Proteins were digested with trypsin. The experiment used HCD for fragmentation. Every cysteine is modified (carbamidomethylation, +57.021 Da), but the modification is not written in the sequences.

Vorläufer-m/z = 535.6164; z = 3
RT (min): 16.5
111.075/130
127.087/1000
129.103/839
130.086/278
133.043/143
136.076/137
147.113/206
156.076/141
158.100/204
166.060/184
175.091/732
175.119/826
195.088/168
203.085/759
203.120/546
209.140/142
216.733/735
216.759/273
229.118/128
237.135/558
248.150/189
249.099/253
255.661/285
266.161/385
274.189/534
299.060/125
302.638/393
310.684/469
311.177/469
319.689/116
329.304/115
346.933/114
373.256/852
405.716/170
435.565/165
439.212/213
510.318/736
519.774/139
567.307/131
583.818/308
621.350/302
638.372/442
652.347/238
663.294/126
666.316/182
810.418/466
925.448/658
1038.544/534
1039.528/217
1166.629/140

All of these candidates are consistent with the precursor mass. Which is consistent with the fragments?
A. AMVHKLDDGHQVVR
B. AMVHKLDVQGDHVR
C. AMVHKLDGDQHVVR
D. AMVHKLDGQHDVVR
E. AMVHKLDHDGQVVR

Option: C; peptide: AMVHKLDGDQHVVR.

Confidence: almost certain
Labelled peaks: 175.091 (a2); 175.119 (y1); 203.085 (b2); 209.140 (int. VH-CO); 229.118 (int. LD); 237.135 (int. VH); 255.661 (y4++); 266.161 (int. HK); 274.189 (y2); 311.177 (y5-NH3++); 319.689 (y5++); 373.256 (y3); 405.716 (y7++); 439.212 (b4); 510.318 (y4); 519.774 (y9++); 567.307 (b5); 583.818 (y10++); 621.350 (y5-NH3); 638.372 (y5); 652.347 (y11++); 810.418 (y7); 925.448 (y8); 1038.544 (y9); 1166.629 (y10)